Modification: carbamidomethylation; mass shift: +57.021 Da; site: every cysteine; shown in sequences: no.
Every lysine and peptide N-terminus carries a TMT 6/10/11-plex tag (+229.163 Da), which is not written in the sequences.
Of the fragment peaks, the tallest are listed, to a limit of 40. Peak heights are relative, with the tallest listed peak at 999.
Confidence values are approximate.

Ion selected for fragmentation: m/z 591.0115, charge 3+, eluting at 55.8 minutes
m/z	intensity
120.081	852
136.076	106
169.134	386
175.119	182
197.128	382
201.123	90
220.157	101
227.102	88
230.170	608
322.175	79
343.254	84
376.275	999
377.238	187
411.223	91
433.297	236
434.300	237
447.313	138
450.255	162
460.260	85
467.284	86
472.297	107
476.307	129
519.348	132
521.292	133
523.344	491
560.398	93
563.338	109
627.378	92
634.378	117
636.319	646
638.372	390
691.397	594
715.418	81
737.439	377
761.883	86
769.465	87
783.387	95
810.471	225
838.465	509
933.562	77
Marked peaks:
376.275 y_1 +K
523.344 y_2 +F
638.372 y_3 +D
737.439 y_4 +V
933.562 y_6 +PV
467.284 y_6^2
450.255 b_2 +GY
563.338 b_3 +L
634.378 b_4 +A
691.397 b_5 +G
838.465 b_6 +F
810.471 a_6
169.134 internal-PV-CO
197.128 internal-PV
411.223 internal-PVVD
120.081 immonium F
136.076 immonium Y
230.170 tag ion
Top candidate: GYLAGFPVVDFK - 0.99
Mods: only the fixed ones
Molecular formula: C81[13C]8H133N15[15N]2O20
Precursor error: +0.3 ppm
Matched intensity: 67%
Cleavages seen: 9 of 11
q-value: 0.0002
Protein match: Elongation factor G (fusA, A0A6P1ZPD8)
Protein's organism: Oceanidesulfovibrio marinus
Neutral mass: 1770.013 Da

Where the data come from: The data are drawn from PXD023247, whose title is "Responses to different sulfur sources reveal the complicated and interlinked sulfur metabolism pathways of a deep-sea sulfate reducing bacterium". The sample under study is from Oceanidesulfovibrio marinus. The sample: run type: fraction series; strain: CS1; material: cells. The protease here was trypsin. Acquisition details: instrument Q Exactive Plus, fragmentation HCD.